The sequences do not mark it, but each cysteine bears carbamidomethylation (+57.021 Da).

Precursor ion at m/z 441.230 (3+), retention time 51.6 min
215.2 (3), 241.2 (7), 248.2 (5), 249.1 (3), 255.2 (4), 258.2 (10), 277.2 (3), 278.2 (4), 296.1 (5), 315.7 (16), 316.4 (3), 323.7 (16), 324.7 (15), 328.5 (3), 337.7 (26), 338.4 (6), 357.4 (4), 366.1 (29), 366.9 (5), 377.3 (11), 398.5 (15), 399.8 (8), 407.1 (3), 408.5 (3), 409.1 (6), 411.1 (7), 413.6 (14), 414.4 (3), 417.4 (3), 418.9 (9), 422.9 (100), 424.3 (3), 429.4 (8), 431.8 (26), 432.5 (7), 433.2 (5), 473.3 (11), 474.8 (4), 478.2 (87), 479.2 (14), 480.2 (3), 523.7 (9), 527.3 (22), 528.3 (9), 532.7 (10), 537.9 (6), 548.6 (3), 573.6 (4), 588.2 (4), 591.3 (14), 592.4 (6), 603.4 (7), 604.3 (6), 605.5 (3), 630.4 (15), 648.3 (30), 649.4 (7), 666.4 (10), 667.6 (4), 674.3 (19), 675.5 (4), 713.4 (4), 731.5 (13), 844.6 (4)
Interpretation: TRPGDFGLTETK (confidence 99%)
Mods: none; Calculated monoisotopic mass: 1320.6674 Da; Share of listed intensity explained: 68%; Bonds covered: 7 of 11; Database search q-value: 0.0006; Termini: one end was not made by the enzyme
Peak labels:
215.2 3 ?
241.2 7 ?
248.2 5 y2
249.1 3 ?
255.2 4 ?
258.2 10 b2
277.2 3 ?
278.2 4 ?
296.1 5 ?
315.7 16 y6-H2O²⁺
316.4 3 ?
323.7 16 ?
324.7 15 ?
328.5 3 ?
337.7 26 b6²⁺
338.4 6 ?
357.4 4 ?
366.1 29 b7²⁺
366.9 5 ?
377.3 11 y3
398.5 15 y7²⁺
399.8 8 ?
407.1 3 ?
408.5 3 ?
409.1 6 ?
411.1 7 ?
413.6 14 ?
414.4 3 ?
417.4 3 ?
418.9 9 ?
422.9 100 b8²⁺
424.3 3 ?
429.4 8 ?
431.8 26 ?
432.5 7 ?
433.2 5 ?
473.3 11 b9²⁺
474.8 4 ?
478.2 87 y4
479.2 14 y4 13C
480.2 3 ?
523.7 9 y10-H2O²⁺
527.3 22 b5
528.3 9 b5 13C
532.7 10 y10²⁺
537.9 6 b10²⁺
548.6 3 ?
573.6 4 ?
588.2 4 ?
591.3 14 y5
592.4 6 y5 13C
603.4 7 ?
604.3 6 ?
605.5 3 ?
630.4 15 y6-H2O
648.3 30 y6
649.4 7 y6 13C
666.4 10 ?
667.6 4 ?
674.3 19 b6
675.5 4 b6 13C
713.4 4 b7-H2O
731.5 13 b7
844.6 4 b8

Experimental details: Sampled organism(s): Myxococcus xanthus DK 1622. The sample: strain: DK1622; material: colony cells from interaction zone; medium: CTT agar (1.5%); pairing: wild type with wild type (non-boundary); genotype: wild type. Proteins were cut into peptides with trypsin. Instrument = LTQ Orbitrap Velos; fragmentation = CID. Fragment tolerance: 0.5 m/z.